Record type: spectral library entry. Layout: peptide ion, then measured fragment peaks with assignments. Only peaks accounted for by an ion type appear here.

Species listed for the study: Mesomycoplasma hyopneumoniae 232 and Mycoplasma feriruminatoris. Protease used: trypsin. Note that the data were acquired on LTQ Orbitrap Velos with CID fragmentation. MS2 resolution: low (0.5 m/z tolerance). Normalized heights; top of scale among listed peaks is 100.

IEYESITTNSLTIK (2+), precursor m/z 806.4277
{243.11, 3} b2
{361.28, 7} y3
{406.15, 4} b3
{474.40, 4} y4
{507.29, 3} a4
{535.28, 7} b4
{561.38, 5} y5
{604.34, 9} b5-H2O
{622.29, 5} b5
{658.50, 2} y6-NH3
{675.46, 18} y6
{685.42, 13} y12++
{717.36, 13} b6-H2O
{718.48, 2} b6-H2O 13C
{735.36, 11} b6
{758.48, 8} y7-H2O
{776.49, 28} y7
{777.60, 5} y7 13C
{836.51, 4} b7
{859.62, 4} y8-H2O
{860.52, 6} y8-NH3
{877.56, 100} y8
{878.51, 14} y8 13C
{990.65, 23} y9
{991.61, 5} y9 13C
{1051.59, 2} b9
{1059.67, 4} y10-H2O
{1077.67, 39} y10
{1078.71, 7} y10 13C
{1138.69, 2} b10
{1188.67, 2} y11-H2O
{1206.75, 11} y11
{1207.73, 2} y11 13C
{1233.71, 5} b11-H2O
{1251.68, 5} b11
{1252.70, 4} b11 13C
{1334.77, 3} b12-H2O
{1369.85, 13} y12
{1370.85, 2} y12 13C
Estimated probability: 99%

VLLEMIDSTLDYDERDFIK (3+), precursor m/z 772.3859
{543.35, 2} y8++
{702.01, 8} y17+++
{809.11, 23} y13++
{865.61, 32} y14++
{931.16, 54} y15++
{995.68, 54} y16++
{1052.27, 100} y17++
{1108.78, 6} y18++
Estimated probability: 99%

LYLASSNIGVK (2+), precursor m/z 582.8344
{249.19, 44} a2
{277.15, 55} b2
{303.36, 7} y3
{390.27, 28} b3
{391.39, 4} b3 13C
{416.39, 5} y4
{433.33, 5} a4
{435.95, 14} y9-H2O++
{444.86, 12} y9++
{461.36, 15} b4
{462.33, 2} b4 13C
{526.46, 12} y10++
{530.35, 10} y5
{548.46, 5} b5
{549.63, 2} b5 13C
{617.43, 23} y6
{635.44, 1} b6
{686.48, 2} y7-H2O
{704.47, 86} y7
{705.48, 24} y7 13C
{757.63, 5} y8-H2O
{758.68, 2} y8-H2O 13C
{775.51, 87} y8
{776.49, 28} y8 13C
{862.52, 3} b8
{863.56, 1} b8 13C
{870.55, 7} y9-H2O
{888.60, 100} y9
{889.60, 39} y9 13C
{1001.64, 2} b10-NH3
{1018.62, 4} b10
{1019.66, 2} b10 13C
Estimated probability: 99%

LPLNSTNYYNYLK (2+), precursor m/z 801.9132
{306.25, 4} b3-H2O
{324.21, 3} b3
{421.34, 3} b4-NH3
{423.35, 6} y3
{438.30, 7} b4
{525.44, 3} b5
{537.29, 11} y4
{538.35, 3} y4 13C
{700.42, 24} y5
{701.47, 7} y5 13C
{723.47, 4} b7-NH3
{740.49, 4} b7
{745.59, 100} y12++
{863.50, 18} y6
{864.48, 5} y6 13C
{885.59, 3} b8-H2O
{886.54, 5} b8-NH3
{903.55, 6} b8
{977.54, 27} y7
{978.58, 11} y7 13C
{1049.53, 3} b9-NH3
{1066.68, 3} b9
{1078.60, 27} y8
{1079.61, 14} y8 13C
{1147.61, 4} y9-H2O
{1163.58, 5} b10-NH3
{1165.64, 38} y9
{1166.62, 19} y9 13C
{1180.63, 9} b10
{1181.71, 5} b10 13C
{1262.64, 7} y10-NH3
{1279.66, 46} y10
{1280.67, 27} y10 13C
{1343.74, 8} b11
{1344.64, 3} b11 13C
{1375.80, 5} y11-NH3
{1376.71, 3} y11-NH3 13C
{1392.79, 27} y11
{1393.76, 15} y11 13C
{1456.82, 3} b12
{1457.81, 3} b12 13C
Estimated probability: 99%